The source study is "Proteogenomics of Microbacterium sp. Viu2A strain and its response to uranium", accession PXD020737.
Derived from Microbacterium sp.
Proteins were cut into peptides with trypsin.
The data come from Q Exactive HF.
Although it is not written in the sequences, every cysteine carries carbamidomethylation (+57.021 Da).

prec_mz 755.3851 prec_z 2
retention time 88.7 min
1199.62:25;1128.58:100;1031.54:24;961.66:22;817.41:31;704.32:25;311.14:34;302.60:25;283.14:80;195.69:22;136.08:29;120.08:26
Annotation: y6 (704.32); y7 +I (817.41); y9 +TL (1031.54); y10 +P (1128.58); y11 +A (1199.62); b2 +FY (311.14); a2 (283.14); Imm-F (120.08); Imm-Y (136.08)
Peptide candidates:
- FYAPTLIDADVER [0.90]
Calculated mass: 1508.7511 Da
Intensity explained: 84%
Cleavages seen: 5 of 12
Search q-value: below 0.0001
Protein match: Acetate kinase (ackA, A0AAJ5V9T1)
Protein positions: 109-121
Order taken from the database: F1-Y2, T5-L6, D8-R13